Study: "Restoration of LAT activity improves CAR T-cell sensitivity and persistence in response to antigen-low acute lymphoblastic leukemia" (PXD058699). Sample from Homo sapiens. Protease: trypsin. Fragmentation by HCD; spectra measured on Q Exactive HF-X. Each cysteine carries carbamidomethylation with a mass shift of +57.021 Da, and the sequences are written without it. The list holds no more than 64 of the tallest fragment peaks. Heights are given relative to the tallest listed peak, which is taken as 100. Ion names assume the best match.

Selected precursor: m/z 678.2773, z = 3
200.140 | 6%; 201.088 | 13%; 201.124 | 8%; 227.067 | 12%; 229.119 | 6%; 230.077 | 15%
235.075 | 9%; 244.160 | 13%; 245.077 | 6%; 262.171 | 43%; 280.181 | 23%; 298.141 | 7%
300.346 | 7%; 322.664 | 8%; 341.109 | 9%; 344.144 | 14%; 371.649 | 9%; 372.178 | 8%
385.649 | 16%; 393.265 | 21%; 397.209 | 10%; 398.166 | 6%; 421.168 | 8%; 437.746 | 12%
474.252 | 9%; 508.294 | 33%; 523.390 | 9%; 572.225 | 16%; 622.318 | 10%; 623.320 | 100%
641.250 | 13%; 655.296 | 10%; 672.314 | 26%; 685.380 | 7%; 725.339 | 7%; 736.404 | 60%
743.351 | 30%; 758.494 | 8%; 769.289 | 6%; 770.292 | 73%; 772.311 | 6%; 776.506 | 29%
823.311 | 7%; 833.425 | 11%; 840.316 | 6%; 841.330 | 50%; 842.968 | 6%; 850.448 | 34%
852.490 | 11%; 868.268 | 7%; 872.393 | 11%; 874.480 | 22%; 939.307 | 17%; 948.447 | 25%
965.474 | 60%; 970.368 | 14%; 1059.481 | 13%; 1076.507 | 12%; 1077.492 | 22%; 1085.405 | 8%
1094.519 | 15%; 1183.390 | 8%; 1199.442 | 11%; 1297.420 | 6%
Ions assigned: 280.18 y2, 393.27 y3, 508.29 y4, 623.32 y5, 736.40 y6, 850.45 y7, 965.47 y8, 1094.52 y9, 262.17 b2, 572.23 b4, 868.27 b6, 939.31 b7, 1297.42 b10, 833.43 y7-NH3, 948.45 y8-NH3, 1076.51 y9-H2O, 1077.49 y9-NH3, 244.16 b2-H2O, 474.25 b4-H3PO4, 641.25 b5-H3PO4, 770.29 b6-H3PO4, 385.65 b6-H3PO4++, 841.33 b7-H3PO4, 421.17 b7-H3PO4++, 970.37 b8-H3PO4, 1085.41 b9-H3PO4, 1199.44 b10-H3PO4, 201.09 EA internal, 201.12 LD-CO internal, 227.07 ED-H2O internal, 229.12 LD internal, 230.08 DN internal, 245.08 ED internal, 344.14 LDD internal
Peptide candidates:
1. K(+4)ET(ph)ES(ph)EAEDNLDDLEK(+4) [high]
Formula: C75H115[2H]8N19O42P2; Calculated monoisotopic mass: 2031.8050 Da; Mass error: +2.5 ppm; Intensity explained: 71%; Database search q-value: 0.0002; Protein: Serine/arginine repetitive matrix protein 1 (SRRM1, Q8IYB3); Residues: 870-885; Precursor neutral mass: 2031.810 Da; Stretches of unproven order: K1-E2, T3-E4, S5-E6, E15-K16